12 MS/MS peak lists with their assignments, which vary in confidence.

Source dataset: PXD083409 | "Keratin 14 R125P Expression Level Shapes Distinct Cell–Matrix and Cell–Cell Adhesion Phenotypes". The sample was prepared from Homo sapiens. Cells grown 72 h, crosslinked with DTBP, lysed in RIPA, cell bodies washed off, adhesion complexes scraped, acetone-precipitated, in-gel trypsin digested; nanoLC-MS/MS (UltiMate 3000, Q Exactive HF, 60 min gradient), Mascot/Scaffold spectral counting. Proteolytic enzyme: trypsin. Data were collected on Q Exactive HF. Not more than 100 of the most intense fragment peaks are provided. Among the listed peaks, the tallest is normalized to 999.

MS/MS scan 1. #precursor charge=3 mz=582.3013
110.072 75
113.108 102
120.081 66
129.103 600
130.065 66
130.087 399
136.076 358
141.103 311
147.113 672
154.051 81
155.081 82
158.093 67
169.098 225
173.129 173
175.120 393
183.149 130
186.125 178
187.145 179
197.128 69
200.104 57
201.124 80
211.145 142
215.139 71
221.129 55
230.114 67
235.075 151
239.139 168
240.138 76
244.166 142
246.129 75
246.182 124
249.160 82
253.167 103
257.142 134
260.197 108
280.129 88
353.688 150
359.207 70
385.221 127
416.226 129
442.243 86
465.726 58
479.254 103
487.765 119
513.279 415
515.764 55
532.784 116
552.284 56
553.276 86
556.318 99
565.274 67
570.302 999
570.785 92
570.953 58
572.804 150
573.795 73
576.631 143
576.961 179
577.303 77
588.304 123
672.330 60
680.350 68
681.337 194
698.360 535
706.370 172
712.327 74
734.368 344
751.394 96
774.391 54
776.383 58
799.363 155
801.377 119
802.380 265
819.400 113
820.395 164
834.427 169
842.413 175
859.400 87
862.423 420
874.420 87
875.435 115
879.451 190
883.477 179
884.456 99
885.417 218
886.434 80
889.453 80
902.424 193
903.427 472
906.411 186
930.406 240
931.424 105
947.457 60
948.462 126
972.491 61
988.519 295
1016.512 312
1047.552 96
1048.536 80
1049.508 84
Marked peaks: 136.076: Imm-Y; 158.093: y1-NH3; 175.120: y1; 200.104: y4-NH3(2+); 253.167: b2-NH3; 257.142: y5(2+); 359.207: y3; 385.221: b3; 416.226: y4; 442.243: y8(2+); 513.279: y5; 515.764: b7-NH3(2+); 553.276: y6-NH3; 570.302: y6; 576.631: p-NH3(3+); 576.961: p-NH3(3+)+i; 588.304: b8(2+); 672.330: y11-NH3(2+); 680.350: y7-H2O; 681.337: y7-NH3; 698.360: y7; 706.370: a5; 734.368: b5; 834.427: a6; 862.423: b6; 883.477: y8
Best hit: IRDWYQK[+57.0215]QGPGPSR, probability 90%
Elemental formula: C77H117N25O22; Precursor mass error: +0.9 ppm; Organism: Homo sapiens; Neutral mass: 1743.882 Da

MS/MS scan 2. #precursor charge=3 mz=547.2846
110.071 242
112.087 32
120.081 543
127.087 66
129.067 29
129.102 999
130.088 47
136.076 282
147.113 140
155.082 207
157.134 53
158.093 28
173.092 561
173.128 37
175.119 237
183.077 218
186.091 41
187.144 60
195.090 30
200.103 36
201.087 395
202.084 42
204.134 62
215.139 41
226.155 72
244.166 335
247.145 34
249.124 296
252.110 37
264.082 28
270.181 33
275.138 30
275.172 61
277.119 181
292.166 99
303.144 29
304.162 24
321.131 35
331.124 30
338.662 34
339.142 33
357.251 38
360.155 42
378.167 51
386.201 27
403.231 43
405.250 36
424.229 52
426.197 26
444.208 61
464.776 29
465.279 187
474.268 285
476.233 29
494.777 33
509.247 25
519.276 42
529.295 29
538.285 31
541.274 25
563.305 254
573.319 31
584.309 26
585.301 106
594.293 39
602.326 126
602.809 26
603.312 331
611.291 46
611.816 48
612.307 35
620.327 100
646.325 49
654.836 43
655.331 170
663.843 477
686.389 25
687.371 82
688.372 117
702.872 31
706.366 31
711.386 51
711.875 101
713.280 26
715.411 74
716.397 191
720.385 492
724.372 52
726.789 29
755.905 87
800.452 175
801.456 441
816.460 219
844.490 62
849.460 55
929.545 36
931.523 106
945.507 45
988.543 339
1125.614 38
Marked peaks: 110.071: Imm-H; 112.087: Imm-R-NH3; 158.093: y1-NH3; 173.092: a2; 175.119: y1; 183.077: b2-H2O; 195.090: HG internal; 201.087: b2; 202.084: SN internal; 252.110: NH internal; 304.162: y2; 321.131: SNH-H2O internal; 339.142: SNH internal; 474.268: y4; 494.777: y9(2+); 519.276: b10(2+); 563.305: y10(2+); 585.301: y5-H2O; 603.312: y5; 611.816: y11-NH3(2+); 612.307: b12(2+); 620.327: y11(2+); 654.836: y12-H2O(2+); 655.331: y12-NH3(2+); 663.843: y12(2+); 711.386: y13-H2O(2+); 711.875: y13-NH3(2+); 716.397: y6; 720.385: y13(2+); 755.905: y14(2+); 844.490: y7; 931.523: y8; 988.543: y9; 1125.614: y10
Best hit: [+42.0106]-SAISNHGSKIEGLER, probability 85%
Elemental formula: C68H114N22O25; Precursor mass error: -0.4 ppm; Organism: Homo sapiens; Neutral mass: 1638.832 Da

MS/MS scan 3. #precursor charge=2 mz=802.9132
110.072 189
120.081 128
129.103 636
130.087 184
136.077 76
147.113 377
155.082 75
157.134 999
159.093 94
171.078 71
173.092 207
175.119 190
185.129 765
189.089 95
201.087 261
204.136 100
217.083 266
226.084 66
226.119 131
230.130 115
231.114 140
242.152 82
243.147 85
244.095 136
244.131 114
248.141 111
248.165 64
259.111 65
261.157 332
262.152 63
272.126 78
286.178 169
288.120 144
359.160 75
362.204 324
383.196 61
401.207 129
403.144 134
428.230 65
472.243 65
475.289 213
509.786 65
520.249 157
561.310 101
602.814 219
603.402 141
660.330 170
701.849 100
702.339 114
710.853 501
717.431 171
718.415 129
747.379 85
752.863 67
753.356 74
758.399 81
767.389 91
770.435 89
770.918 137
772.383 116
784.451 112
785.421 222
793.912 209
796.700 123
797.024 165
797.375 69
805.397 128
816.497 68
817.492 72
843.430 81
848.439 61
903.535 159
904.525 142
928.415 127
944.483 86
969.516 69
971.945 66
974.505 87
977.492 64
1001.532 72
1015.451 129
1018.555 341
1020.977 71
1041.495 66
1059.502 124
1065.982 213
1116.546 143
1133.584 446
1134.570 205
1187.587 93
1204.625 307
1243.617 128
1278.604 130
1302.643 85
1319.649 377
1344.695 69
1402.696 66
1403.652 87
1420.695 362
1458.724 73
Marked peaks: 129.103: y1-H2O; 130.087: y1-NH3; 147.113: y1; 157.134: a2; 185.129: b2; 189.089: TD-CO internal; 217.083: TD internal; 243.147: y2-H2O; 244.131: y2-NH3; 261.157: y2; 286.178: b3; 288.120: TDA internal; 362.204: y3; 383.196: b4-H2O; 401.207: b4; 472.243: b5; 475.289: y4; 509.786: y9(2+); 602.814: y11(2+); 660.330: y12(2+); 701.849: y13-H2O(2+); 702.339: y13-NH3(2+); 710.853: y13(2+); 717.431: y6; 767.389: y14(2+); 793.912: p-H2O(2+); 816.497: y7; 903.535: y8; 1001.532: y9-NH3; 1018.555: y9; 1116.546: y10-NH3; 1133.584: y10; 1187.587: y11-NH3; 1204.625: y11; 1243.617: b12; 1319.649: y12; 1402.696: y13-H2O; 1420.695: y13; 1458.724: b14
Best hit: ALTDADN[+0.9840]SVNKLTNK, probability 55% or ALTDADNSVN[+0.9840]KLTNK, probability 35%
The fragments leave the site open.
Organism: Homo sapiens; Neutral mass: 1603.812 Da

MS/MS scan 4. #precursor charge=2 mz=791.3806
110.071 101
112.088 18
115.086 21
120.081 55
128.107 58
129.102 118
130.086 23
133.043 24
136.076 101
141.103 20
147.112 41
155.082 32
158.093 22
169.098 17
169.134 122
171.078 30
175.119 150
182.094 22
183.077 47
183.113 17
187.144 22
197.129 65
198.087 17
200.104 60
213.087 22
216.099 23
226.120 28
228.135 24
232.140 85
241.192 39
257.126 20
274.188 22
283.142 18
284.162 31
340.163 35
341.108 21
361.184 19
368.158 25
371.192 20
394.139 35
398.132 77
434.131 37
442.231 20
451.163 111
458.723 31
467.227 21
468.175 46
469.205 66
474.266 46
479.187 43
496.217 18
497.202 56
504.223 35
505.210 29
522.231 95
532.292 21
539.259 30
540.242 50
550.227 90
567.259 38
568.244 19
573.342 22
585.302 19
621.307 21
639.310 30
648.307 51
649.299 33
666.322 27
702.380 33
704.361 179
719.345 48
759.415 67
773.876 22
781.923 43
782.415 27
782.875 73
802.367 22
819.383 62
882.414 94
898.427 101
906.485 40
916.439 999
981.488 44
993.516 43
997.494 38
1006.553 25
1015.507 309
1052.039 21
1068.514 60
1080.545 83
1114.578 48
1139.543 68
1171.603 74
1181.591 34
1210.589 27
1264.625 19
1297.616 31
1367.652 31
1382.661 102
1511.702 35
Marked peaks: 112.088: Imm-R-NH3; 158.093: y1-NH3; 169.134: VP-CO internal; 175.119: y1; 182.094: b2-H2O; 183.077: b2-NH3; 197.129: VP internal; 200.104: b2; 213.087: PD internal; 232.140: y2; 257.126: b3; 361.184: y3; 394.139: b5-NH3; 451.163: b6-NH3; 458.723: y8(2+); 474.266: y4; 539.259: a7; 550.227: b7-NH3; 567.259: b7; 585.302: y5-H2O; 648.307: b8-H2O; 649.299: b8-NH3; 666.322: b8; 704.361: y6; 782.875: p-NH3(2+); 802.367: y7-NH3; 819.383: y7; 898.427: y8-H2O; 916.439: y8; 997.494: y9-H2O; 1015.507: y9; 1114.578: y10; 1171.603: y11; 1382.661: y14
Best hit: AQGGD[-18.0106]GVVPDTELEGR, probability 85%
Elemental formula: C65H104N20O26; Precursor mass error: +2.3 ppm; Organism: Homo sapiens; Neutral mass: 1580.747 Da

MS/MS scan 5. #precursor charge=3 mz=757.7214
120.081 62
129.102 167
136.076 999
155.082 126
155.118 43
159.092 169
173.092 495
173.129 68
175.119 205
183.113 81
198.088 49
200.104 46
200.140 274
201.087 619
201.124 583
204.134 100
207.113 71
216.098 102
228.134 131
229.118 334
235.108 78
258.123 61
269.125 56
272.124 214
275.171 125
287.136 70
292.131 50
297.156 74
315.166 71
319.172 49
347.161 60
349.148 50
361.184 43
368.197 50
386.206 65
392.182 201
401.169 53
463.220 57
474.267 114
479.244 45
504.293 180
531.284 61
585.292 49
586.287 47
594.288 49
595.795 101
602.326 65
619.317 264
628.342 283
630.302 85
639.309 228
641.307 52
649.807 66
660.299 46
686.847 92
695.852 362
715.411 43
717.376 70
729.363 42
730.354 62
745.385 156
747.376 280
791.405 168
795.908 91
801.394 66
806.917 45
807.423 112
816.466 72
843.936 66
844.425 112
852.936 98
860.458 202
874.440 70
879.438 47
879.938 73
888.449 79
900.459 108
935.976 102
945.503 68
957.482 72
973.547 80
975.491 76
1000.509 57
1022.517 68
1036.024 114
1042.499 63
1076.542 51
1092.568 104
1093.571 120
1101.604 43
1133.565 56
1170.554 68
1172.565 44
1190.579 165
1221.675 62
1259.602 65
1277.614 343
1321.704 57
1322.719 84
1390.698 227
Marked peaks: 159.092: Imm-W; 175.119: y1; 200.140: a2; 228.134: b2; 319.172: y3; 504.293: y5; 619.317: y6; 649.807: b11(2+); 729.363: y7-H2O; 730.354: y7-NH3; 747.376: y7; 843.936: y15(2+); 860.458: y8; 973.547: y9; 1022.517: y18(2+); 1042.499: b9; 1101.604: y10; 1170.554: b10
Best hit: NLGNWKEEAQQLLQN[+0.9840]GKSGR, probability 99%
Elemental formula: C96H155N31O33; Precursor mass error: +0.9 ppm; Organism: Homo sapiens; Neutral mass: 2270.142 Da

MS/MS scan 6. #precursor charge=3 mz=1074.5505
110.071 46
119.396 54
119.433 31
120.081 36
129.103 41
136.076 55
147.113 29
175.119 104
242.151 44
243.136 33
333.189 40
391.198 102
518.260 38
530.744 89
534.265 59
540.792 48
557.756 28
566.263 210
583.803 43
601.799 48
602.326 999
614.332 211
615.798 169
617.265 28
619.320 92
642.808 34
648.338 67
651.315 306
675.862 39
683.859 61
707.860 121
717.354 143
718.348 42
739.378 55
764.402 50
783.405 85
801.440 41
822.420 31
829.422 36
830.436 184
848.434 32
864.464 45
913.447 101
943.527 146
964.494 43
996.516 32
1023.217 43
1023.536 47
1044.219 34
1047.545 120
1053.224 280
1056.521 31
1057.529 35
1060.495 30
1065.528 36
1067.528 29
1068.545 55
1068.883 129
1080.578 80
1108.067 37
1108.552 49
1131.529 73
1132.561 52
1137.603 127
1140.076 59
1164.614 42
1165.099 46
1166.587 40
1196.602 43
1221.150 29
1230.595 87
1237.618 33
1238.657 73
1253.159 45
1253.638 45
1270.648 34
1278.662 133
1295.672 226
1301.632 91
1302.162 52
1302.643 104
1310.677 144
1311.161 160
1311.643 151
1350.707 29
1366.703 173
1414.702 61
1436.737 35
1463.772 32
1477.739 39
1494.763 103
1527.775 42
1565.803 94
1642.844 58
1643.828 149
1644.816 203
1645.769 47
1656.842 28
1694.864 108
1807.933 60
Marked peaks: 110.071: Imm-H; 175.119: y1; 739.378: y12-NH3(2+); 783.405: y13(2+); 1068.545: p-H2O(3+); 1068.883: p-NH3(3+); 1295.672: b24(2+); 1477.739: y12-NH3; 1494.763: y12; 1565.803: y13; 1656.842: b16
Best hit: SVQLAIEITTNSQEAAAKHEAQRLEQEAR, probability 20% or HLMAAEIPNIKPDILIIESTYGTHIHEK with a calcium ion in place of two protons (+37.947 Da) (unlocalised), probability 5%
The fragments do not clearly separate these candidates.
Neutral mass: 3220.630 Da

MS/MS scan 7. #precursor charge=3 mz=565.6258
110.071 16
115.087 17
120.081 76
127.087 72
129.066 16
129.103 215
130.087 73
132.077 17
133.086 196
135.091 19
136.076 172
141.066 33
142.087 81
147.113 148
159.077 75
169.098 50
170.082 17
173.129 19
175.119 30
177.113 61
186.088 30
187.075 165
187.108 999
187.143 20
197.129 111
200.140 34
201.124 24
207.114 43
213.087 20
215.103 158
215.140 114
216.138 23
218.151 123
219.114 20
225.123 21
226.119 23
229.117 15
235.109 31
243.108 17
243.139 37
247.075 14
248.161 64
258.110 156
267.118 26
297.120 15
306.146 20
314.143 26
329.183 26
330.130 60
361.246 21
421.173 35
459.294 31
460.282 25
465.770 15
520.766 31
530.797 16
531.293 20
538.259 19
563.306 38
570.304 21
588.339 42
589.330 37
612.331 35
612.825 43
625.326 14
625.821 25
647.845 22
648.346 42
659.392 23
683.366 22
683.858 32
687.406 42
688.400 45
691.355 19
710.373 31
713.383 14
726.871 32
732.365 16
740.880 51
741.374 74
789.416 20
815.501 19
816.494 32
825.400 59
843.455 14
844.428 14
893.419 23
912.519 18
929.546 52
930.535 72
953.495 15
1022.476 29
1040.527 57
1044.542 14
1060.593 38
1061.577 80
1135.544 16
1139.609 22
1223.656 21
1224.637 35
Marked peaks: 129.103: y1-H2O; 130.087: y1-NH3; 136.076: Imm-Y; 147.113: y1; 187.108: a2; 200.140: y2-H2O; 201.124: y2-NH3; 215.103: b2; 218.151: y2; 258.110: DAA internal; 306.146: AAY internal; 329.183: y3-NH3; 330.130: b3; 421.173: DAAY internal; 459.294: y4; 530.797: y9(2+); 588.339: y5; 612.331: y10(2+); 647.845: y11(2+); 683.366: y12(2+); 687.406: y6; 732.365: y13-NH3(2+); 740.880: y13(2+); 1060.593: y9; 1223.656: y10
Best hit: DVDAAYTSK[+57.0215]VELQAK, probability 55% or ELANQVSKDFSDITK, probability 10%
The fragments do not clearly separate these candidates.
Neutral mass: 1693.856 Da

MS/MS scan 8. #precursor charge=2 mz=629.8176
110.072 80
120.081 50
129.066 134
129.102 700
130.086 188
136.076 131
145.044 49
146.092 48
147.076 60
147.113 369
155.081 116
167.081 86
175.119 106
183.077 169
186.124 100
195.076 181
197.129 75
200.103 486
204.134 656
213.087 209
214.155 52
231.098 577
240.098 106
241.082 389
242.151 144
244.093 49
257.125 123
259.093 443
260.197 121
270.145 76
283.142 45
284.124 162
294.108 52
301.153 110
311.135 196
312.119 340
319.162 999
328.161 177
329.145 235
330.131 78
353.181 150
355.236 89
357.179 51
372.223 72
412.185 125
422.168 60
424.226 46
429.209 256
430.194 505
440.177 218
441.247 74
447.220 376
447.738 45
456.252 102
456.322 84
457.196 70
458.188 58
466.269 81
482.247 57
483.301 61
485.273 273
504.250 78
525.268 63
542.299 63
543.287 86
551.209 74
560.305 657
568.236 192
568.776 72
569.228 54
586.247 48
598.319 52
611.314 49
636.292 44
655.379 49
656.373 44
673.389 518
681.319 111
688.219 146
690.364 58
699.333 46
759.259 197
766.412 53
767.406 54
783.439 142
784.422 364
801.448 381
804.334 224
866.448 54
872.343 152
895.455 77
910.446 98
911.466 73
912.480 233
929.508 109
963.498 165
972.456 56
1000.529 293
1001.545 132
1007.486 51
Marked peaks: 129.102: y1-H2O; 130.086: y1-NH3; 147.113: y1; 186.124: y2-H2O; 200.103: AQ internal; 204.134: y2; 214.155: QL-CO internal; 231.098: a2; 241.082: b2-H2O; 242.151: QL internal; 244.093: QN[+0.9840] internal; 257.125: QQ internal; 259.093: b2; 301.153: y3-H2O; 311.135: EAQ-H2O internal; 312.119: b3-H2O; 319.162: y3; 328.161: AQQ internal; 329.145: EAQ internal; 330.131: b3; 355.236: QLL internal; 357.179: LQN[+0.9840] internal; 429.209: y4-H2O; 430.194: y4-NH3; 440.177: b4-H2O; 441.247: AQQL internal; 447.220: y4; 458.188: b4; 560.305: y5; 568.236: b5-H2O; 586.247: b5; 673.389: y6; 681.319: b6-H2O; 699.333: b6; 784.422: y7-NH3; 801.448: y7; 912.480: y8-NH3; 929.508: y8
Best hit: EEAQQLLQN[+0.9840]GK, probability 99%
Elemental formula: C52H87N15O21; Precursor mass error: +0.4 ppm; Organism: Homo sapiens; Neutral mass: 1257.621 Da

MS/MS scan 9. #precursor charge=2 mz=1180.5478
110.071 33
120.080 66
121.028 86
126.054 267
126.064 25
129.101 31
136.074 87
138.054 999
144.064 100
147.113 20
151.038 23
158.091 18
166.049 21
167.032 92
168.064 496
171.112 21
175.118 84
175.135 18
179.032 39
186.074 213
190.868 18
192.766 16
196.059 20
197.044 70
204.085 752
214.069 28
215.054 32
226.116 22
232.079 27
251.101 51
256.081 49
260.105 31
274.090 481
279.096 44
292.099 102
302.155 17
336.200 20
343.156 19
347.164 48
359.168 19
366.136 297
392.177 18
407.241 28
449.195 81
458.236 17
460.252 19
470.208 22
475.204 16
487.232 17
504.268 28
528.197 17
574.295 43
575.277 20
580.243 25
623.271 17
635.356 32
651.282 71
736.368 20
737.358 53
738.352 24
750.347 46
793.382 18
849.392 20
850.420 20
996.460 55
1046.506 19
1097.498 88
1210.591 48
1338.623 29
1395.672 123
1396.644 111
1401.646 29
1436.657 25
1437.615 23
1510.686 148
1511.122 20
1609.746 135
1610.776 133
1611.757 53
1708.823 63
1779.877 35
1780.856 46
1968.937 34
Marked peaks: 136.074: Imm-Y; 158.091: y1-NH3; 175.118: y1; 251.101: a2; 260.105: GMA internal; 279.096: b2; 302.155: IGM internal; 347.164: y3; 392.177: b3; 449.195: b4; 460.252: y4; 574.295: y5; 580.243: b5; 651.282: b6; 737.358: y6; 750.347: b7; 996.460: y8; 1097.498: y9; 1210.591: y10; 1338.623: y11; 1395.672: y12; 1510.686: y13; 1609.746: y14; 1708.823: y15; 1779.877: y16
Best hit: DYIGMAVVDGQLTC[+57.0215]VYNLGDR via the M+1 peak, probability 90%
Elemental formula: C101H159N27O34S2; Organism: Homo sapiens; Neutral mass: 2359.081 Da (M+1 peak)

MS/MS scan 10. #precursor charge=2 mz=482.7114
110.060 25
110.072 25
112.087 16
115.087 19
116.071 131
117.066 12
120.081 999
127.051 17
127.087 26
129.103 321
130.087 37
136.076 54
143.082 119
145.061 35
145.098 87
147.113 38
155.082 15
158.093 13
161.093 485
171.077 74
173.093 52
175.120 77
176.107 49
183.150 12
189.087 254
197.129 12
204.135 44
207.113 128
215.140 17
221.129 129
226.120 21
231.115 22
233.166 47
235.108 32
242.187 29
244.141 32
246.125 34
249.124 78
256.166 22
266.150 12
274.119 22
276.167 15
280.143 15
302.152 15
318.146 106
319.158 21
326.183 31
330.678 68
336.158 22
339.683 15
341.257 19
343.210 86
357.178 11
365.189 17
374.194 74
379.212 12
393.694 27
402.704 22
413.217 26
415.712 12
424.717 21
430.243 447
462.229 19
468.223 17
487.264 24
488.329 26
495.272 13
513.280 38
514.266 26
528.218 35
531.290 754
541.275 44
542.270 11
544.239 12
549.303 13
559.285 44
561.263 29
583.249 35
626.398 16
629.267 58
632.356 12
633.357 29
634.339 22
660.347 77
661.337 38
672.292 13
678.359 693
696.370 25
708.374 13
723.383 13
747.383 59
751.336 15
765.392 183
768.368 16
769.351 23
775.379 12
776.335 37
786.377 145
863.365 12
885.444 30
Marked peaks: 112.087: Imm-R-NH3; 120.081: Imm-F; 158.093: y1-NH3; 161.093: a2; 171.077: b2-H2O; 175.120: y1; 189.087: b2; 207.113: SF-CO internal; 221.129: FT-CO internal; 231.115: FT-H2O internal; 235.108: SF internal; 244.141: y2-H3PO4; 249.124: FT internal; 266.150: y5-H3PO4(2+); 318.146: b3-H2O; 336.158: b3; 339.683: y6-H3PO4(2+); 343.210: y3-H3PO4; 430.243: y4-H3PO4; 528.218: y4; 531.290: y5-H3PO4; 629.267: y5; 678.359: y6-H3PO4; 765.392: y7-H3PO4; 776.335: y6; 863.365: y7
Best hit: TSFTSVS[+79.9663]R, probability 95%
Elemental formula: C37H62N11O17P; Precursor mass error: +2.0 ppm; Organism: Homo sapiens; Neutral mass: 963.408 Da

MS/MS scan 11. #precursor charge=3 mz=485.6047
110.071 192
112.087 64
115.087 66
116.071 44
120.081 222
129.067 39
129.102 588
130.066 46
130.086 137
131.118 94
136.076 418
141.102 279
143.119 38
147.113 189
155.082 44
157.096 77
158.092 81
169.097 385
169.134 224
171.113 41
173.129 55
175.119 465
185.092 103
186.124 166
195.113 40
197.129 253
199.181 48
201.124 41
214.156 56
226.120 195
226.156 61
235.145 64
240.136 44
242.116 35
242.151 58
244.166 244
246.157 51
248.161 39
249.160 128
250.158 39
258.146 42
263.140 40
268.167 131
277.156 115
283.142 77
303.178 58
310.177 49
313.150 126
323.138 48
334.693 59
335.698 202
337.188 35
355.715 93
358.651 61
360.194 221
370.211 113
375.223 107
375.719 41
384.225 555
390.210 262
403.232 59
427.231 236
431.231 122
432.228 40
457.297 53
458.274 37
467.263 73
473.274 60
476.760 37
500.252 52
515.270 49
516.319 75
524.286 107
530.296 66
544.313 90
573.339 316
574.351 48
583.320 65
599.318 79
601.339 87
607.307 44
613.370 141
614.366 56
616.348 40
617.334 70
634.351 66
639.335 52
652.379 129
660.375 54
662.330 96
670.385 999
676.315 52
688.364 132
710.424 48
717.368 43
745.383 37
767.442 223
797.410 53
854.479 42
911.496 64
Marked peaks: 129.102: y1-H2O; 130.086: y1-NH3; 136.076: Imm-Y; 141.102: a2; 143.119: LG-CO internal; 147.113: y1; 157.096: SP-CO internal; 169.097: b2; 169.134: PV-CO internal; 171.113: LG internal; 185.092: SP internal; 195.113: PP internal; 197.129: PV internal; 226.156: y2-H2O; 235.145: y4-NH3(2+); 240.136: LGS-H2O internal; 242.116: GSP internal; 244.166: y2; 249.160: YL-CO internal; 250.158: b3-H2O; 258.146: LGS internal; 263.140: VY internal; 268.167: b3; 277.156: YL internal; 335.698: y6(2+); 360.194: PVY internal; 375.223: y7-H2O(2+); 384.225: y7(2+); 403.232: a4; 427.231: PSGK[+57.0215] internal; 431.231: b4; 473.274: PVYL internal; 516.319: a5; 524.286: PPSGK[+57.0215] internal; 530.296: PVYLG internal; 544.313: b5; 573.339: y5; 583.320: b6-H2O; 601.339: b6; 617.334: PVYLGS internal; 652.379: y6-H2O; 660.375: a7; 670.385: y6; 688.364: b7; 767.442: y7; 854.479: y8; 911.496: y9
Best hit: APVYLGSPPSGK[+57.0215]PK, probability 70%
Neutral mass: 1453.792 Da

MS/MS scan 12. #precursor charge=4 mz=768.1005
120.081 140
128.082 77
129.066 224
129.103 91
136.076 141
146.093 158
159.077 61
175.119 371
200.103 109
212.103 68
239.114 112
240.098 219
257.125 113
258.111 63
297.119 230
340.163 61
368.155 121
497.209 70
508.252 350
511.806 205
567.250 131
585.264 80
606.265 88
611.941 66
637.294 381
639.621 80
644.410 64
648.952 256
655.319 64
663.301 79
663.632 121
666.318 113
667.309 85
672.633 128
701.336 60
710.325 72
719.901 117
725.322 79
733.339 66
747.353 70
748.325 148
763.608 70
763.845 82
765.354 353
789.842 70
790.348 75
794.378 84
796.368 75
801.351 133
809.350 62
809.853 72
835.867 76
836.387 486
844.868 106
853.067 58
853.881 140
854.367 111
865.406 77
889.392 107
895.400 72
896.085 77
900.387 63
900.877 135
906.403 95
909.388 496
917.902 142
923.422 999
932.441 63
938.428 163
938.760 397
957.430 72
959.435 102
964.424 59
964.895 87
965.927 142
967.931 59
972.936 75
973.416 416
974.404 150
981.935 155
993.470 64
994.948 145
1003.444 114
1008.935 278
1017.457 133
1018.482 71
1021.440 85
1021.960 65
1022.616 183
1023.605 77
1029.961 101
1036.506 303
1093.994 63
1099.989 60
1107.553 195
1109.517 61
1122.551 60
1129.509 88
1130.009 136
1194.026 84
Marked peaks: 120.081: Imm-F; 129.066: GA internal; 159.077: AS internal; 175.119: y1; 200.103: QA internal; 239.114: b2-H2O; 240.098: b2-NH3; 257.125: b2; 258.111: QE internal; 297.119: b3-NH3; 368.155: b4-NH3; 508.252: y4; 567.250: b6-H2O; 585.264: b6; 637.294: y5; 666.318: b7-H2O; 667.309: b7-NH3; 748.325: y6-NH3; 763.608: p-H2O(4+); 763.845: p-NH3(4+); 765.354: y6; 794.378: b8-H2O; 809.350: y15(2+); 809.853: y15(2+)+i; 836.387: y7; 900.387: y17-H2O(2+); 900.877: y17-NH3(2+); 906.403: y8-NH3; 909.388: y17(2+); 923.422: y8; 965.927: y18(2+); 993.470: b10-H2O; 1021.440: y19-NH3(2+); 1029.961: y19(2+); 1036.506: y9; 1093.994: y20(2+); 1107.553: y10; 1129.509: y21(2+); 1130.009: y21(2+)+i
Best hit: QQGAEAVQAQQLAEGASEQALSAQEGFER + a calcium ion in place of two protons (+37.947 Da) (site open), probability 90%
Organism: Homo sapiens; Neutral mass: 3068.373 Da